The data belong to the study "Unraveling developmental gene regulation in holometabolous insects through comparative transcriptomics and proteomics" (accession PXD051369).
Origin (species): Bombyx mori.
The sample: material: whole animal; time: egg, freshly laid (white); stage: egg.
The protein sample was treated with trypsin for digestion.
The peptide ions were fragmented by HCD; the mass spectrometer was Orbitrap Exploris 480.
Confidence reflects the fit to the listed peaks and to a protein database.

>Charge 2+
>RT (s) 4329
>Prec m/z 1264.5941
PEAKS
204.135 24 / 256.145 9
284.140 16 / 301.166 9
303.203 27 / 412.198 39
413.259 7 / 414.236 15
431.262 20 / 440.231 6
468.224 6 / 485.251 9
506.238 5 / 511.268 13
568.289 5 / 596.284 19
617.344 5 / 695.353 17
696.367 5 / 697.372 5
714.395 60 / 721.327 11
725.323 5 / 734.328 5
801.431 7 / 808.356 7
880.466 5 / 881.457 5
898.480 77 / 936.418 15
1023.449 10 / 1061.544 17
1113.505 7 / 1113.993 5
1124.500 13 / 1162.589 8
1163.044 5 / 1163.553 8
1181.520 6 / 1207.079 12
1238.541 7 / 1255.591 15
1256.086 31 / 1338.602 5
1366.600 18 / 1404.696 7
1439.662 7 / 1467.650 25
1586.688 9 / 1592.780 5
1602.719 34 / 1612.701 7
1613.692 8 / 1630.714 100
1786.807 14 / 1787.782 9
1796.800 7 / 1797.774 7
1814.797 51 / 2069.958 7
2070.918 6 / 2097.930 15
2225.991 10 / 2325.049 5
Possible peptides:
1. DRFSSQSQSTGGQTYPSPWQVGK	firm, 99%
PTMs: none | Error: +0.3 ppm | Bonds covered: 18 of 22 | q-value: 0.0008 | Specificity: one end was not made by the enzyme | Order not fixed by the main ion series: R2-S4, S5-Q6, G22-K23
Annotation: {"204.135": "y2", "256.145": "PW-CO internal", "284.140": "PW internal", "303.203": "y3", "412.198": "PWQ internal", "414.236": "y4-NH3", "431.262": "y4", "468.224": "PSPW internal", "506.238": "b4", "511.268": "PWQV internal", "568.289": "PWQVG internal", "596.284": "PSPWQ internal", "617.344": "y5", "695.353": "PSPWQV internal", "697.372": "y6-NH3", "714.395": "y6", "721.327": "b6", "725.323": "b14-H2O 2+", "734.328": "b14 2+", "801.431": "y7", "808.356": "b7", "880.466": "y8-H2O", "881.457": "y8-NH3", "898.480": "y8", "936.418": "b8", "1023.449": "b9", "1061.544": "y9", "1113.505": "b20 2+", "1124.500": "b10", "1162.589": "y10", "1181.520": "b11", "1207.079": "y22 2+", "1238.541": "b12", "1255.591": "prec-H2O 2+", "1256.086": "prec-NH3 2+", "1338.602": "a13", "1366.600": "b13", "1404.696": "y13", "1439.662": "a14", "1467.650": "b14", "1592.780": "y15", "1602.719": "a15", "1612.701": "b15-H2O", "1613.692": "b15-NH3", "1630.714": "b15", "1786.807": "a17", "1796.800": "b17-H2O", "1797.774": "b17-NH3", "1814.797": "b17", "2097.930": "b19", "2225.991": "b20", "2325.049": "b21"}